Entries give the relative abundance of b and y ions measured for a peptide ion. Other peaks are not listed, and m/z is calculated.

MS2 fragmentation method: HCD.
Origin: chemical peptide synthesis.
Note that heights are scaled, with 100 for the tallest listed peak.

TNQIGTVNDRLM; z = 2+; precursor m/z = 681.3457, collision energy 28
> 150.058; 6 (y1)
> 216.098; 20 (b2)
> 344.156; 64 (b3)
> 419.243; 6 (y3)
> 457.241; 16 (b4)
> 534.270; 6 (y4)
> 573.800; 6 (y10²⁺)
> 648.313; 22 (y5)
> 747.382; 12 (y6)
> 848.429; 12 (y7)
> 905.451; 100 (y8)
> 1018.535; 28 (y9)
> 1146.594; 10 (y10)

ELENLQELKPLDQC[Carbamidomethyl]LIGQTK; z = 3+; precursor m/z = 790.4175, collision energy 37
> 147.113; 15 (y1)
> 243.134; 48 (b2)
> 248.160; 47 (y2)
> 372.177; 12 (b3)
> 376.219; 9 (y3)
> 433.241; 100 (y4)
> 486.219; 8 (b4)
> 546.325; 46 (y5)
> 599.304; 9 (b5)
> 636.834; 18 (y11²⁺)
> 659.409; 22 (y6)
> 700.882; 15 (y12²⁺)
> 757.424; 2 (y13²⁺)
> 819.439; 18 (y7)
> 821.945; 2 (y14²⁺)
> 885.975; 2 (y15²⁺)
> 912.464; 2 (b15²⁺)
> 942.517; 1 (y16²⁺)
> 947.498; 15 (y8)
> 997.517; 1 (b17²⁺)
> 999.538; 1 (y17²⁺)
> 1062.525; 18 (y9)
> 1175.609; 7 (y10)
> 1272.662; 72 (y11)
> 1400.757; 8 (y12)
> 1513.841; 2 (y13)

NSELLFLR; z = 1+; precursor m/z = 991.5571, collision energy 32
> 175.119; 90 (y1)
> 202.082; 41 (b2)
> 288.203; 13 (y2)
> 331.125; 61 (b3)
> 435.271; 8 (y3)
> 444.209; 100 (b4)
> 548.355; 17 (y4)
> 557.293; 52 (b5)
> 661.440; 60 (y5)
> 704.361; 15 (b6)

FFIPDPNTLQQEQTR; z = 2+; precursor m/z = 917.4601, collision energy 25
> 295.144; 34 (b2)
> 404.225; 1 (y3)
> 408.228; 8 (b3)
> 533.268; 1 (y4)
> 607.810; 23 (y10²⁺)
> 620.308; 2 (b5)
> 661.326; 2 (y5)
> 665.323; 2 (y11²⁺)
> 713.850; 100 (y12²⁺)
> 770.392; 20 (y13²⁺)
> 789.385; 4 (y6)
> 902.469; 2 (y7)
> 1003.517; 2 (y8)
> 1214.612; 15 (y10)
> 1329.639; 2 (y11)
> 1426.692; 33 (y12)

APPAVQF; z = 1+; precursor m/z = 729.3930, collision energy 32
> 166.086; 9 (y1)
> 169.097; 52 (b2)
> 266.150; 12 (b3)
> 294.145; 100 (y2)
> 337.187; 27 (b4)
> 393.213; 11 (y3)
> 436.255; 45 (b5)
> 561.303; 29 (y5)
> 564.314; 34 (b6)
> 658.356; 29 (y6)

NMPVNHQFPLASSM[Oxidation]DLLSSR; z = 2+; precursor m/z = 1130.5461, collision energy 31
> 175.119; 15 (y1)
> 246.091; 12 (b2)
> 343.143; 15 (b3)
> 349.183; 19 (y3)
> 462.267; 12 (y4)
> 575.351; 73 (y5)
> 693.314; 46 (b6)
> 821.372; 81 (b7)
> 852.922; 19 (y15²⁺)
> 909.944; 15 (y16²⁺)
> 924.445; 12 (y8)
> 968.441; 100 (b8)
> 1008.004; 96 (y18²⁺)
> 1073.525; 12 (y19²⁺)
> 1292.651; 92 (y12)
> 1439.720; 42 (y13)

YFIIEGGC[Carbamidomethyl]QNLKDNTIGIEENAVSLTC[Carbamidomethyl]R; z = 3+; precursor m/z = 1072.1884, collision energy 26
> 175.119; 6 (y1)
> 311.139; 100 (b2)
> 335.150; 9 (y2)
> 424.223; 60 (b3)
> 436.197; 23 (y3)
> 537.307; 13 (b4)
> 549.281; 13 (y4)
> 589.777; 2 (y10²⁺)
> 636.313; 58 (y5)
> 666.350; 10 (b5)
> 674.830; 1 (y12²⁺)
> 723.371; 5 (b6)
> 731.372; 4 (y13²⁺)
> 735.382; 39 (y6)
> 769.869; 2 (b13²⁺)
> 780.393; 2 (b7)
> 806.419; 18 (y7)
> 826.891; 2 (b14²⁺)
> 877.414; 16 (b15²⁺)
> 920.462; 32 (y8)
> 933.956; 2 (b16²⁺)
> 940.423; 4 (b8)
> 960.478; 10 (y17²⁺)
> 962.467; 5 (b17²⁺)
> 1017.020; 4 (y18²⁺)
> 1049.504; 37 (y9)
> 1068.482; 4 (b9)
> 1074.042; 7 (y19²⁺)
> 1083.530; 2 (b19²⁺)
> 1138.071; 3 (y20²⁺)
> 1178.547; 59 (y10)
> 1182.525; 6 (b10)
> 1218.086; 4 (y21²⁺)
> 1240.592; 4 (b22²⁺)
> 1246.597; 10 (y22²⁺)
> 1275.108; 42 (y23²⁺)
> 1291.631; 13 (y11)
> 1295.609; 11 (b11)
> 1333.642; 2 (b24²⁺)
> 1339.629; 36 (y24²⁺)
> 1348.653; 73 (y12)
> 1396.171; 27 (y25²⁺)
> 1423.704; 2 (b12)
> 1452.713; 13 (y26²⁺)
> 1461.737; 11 (y13)
> 1538.731; 3 (b13)
> 1562.784; 4 (y14)
> 1652.774; 2 (b14)
> 1676.827; 3 (y15)
> 1753.821; 1 (b15)
> 1791.854; 6 (y16)
> 1866.906; 2 (b16)
> 1919.949; 2 (y17)

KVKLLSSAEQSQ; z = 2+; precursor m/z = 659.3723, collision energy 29
> 147.076; 69 (y1)
> 228.171; 10 (b2)
> 234.108; 100 (y2)
> 356.266; 11 (b3)
> 362.167; 16 (y3)
> 469.350; 14 (b4)
> 478.792; 8 (b9²⁺)
> 491.210; 4 (y4)
> 542.822; 22 (b10²⁺)
> 562.247; 4 (y5)
> 582.434; 28 (b5)
> 586.338; 22 (b11²⁺)
> 649.279; 4 (y6)
> 669.466; 13 (b6)
> 736.311; 9 (y7)
> 756.498; 6 (b7)
> 827.535; 12 (b8)
> 849.395; 4 (y8)
> 956.578; 22 (b9)
> 962.479; 3 (y9)
> 1084.636; 30 (b10)
> 1090.574; 5 (y10)
> 1171.668; 16 (b11)
> 1189.642; 3 (y11)

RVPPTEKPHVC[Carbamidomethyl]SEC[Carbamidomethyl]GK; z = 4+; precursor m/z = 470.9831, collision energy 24
> 256.177; 40 (b2)
> 420.173; 40 (y7²⁺)
> 521.793; 100 (b9²⁺)
> 537.229; 20 (y9²⁺)
> 665.798; 20 (y11²⁺)
> 716.321; 20 (y12²⁺)
> 740.270; 40 (y6)

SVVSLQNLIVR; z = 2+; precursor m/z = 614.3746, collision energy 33
> 175.119; 18 (y1)
> 187.108; 64 (b2)
> 274.187; 10 (y2)
> 286.176; 9 (b3)
> 373.208; 4 (b4)
> 387.271; 11 (y3)
> 500.355; 5 (y4)
> 521.324; 2 (y9²⁺)
> 614.398; 31 (y5)
> 742.457; 48 (y6)
> 855.541; 29 (y7)
> 942.573; 100 (y8)
> 1041.641; 45 (y9)